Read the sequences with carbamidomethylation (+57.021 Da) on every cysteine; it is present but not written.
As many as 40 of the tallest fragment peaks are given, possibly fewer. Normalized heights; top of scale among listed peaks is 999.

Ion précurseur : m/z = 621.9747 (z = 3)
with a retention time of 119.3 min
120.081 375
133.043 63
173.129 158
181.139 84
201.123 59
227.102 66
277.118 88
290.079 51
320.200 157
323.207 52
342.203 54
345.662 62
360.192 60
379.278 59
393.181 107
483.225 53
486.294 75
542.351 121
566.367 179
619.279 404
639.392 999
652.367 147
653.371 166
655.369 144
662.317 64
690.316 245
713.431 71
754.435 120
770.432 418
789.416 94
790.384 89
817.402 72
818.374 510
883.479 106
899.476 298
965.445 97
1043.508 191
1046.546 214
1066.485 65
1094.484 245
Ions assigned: 181.139 = y1 | 379.278 = y3 | 639.392 = y5 | 320.200 = y5²⁺ | 770.432 = y6 | 899.476 = y7 | 1046.546 = y8 | 393.181 = b3 | 619.279 = b5 | 690.316 = b6 | 345.662 = b6²⁺ | 818.374 = b7 | 965.445 = b8 | 483.225 = b8²⁺ | 1094.484 = b9 | 662.317 = a6 | 790.384 = a7 | 1066.485 = a9 | 227.102 = int PE | 277.118 = int FE | 360.192 = int PYV | 120.081 = imm F
Leading candidate: DR[Label:13C(6)]DPEAQFEMPYVVR[Label:13C(6)]
ID confidence: 0.99
Calculated mass: 1862.9024 Da | Precursor error: -0.1 ppm | Share of listed intensity explained: 71% | Cleavages seen: 9 of 14 | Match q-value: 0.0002 | Residues whose order the peaks leave open: D1-D3, P4-E5, P11-Y12

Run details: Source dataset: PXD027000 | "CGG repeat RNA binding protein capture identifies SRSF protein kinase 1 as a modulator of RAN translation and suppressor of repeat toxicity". The biological source of the sample is Homo sapiens. Triplex SILAC HEK293T, PP7-tagged RNA baits captured with PCP-3xFLAG on M2 FLAG beads; on-bead DTT reduction and trypsin digestion; 50 cm PepMap C18 nano-LC, 180 min gradient; Orbitrap Fusion. Sample details: strain: HEK293T; material: cells; extract: FLAG pull-down of PP7-tagged RNA. Proteins were digested with trypsin. Acquired on Orbitrap Fusion with HCD.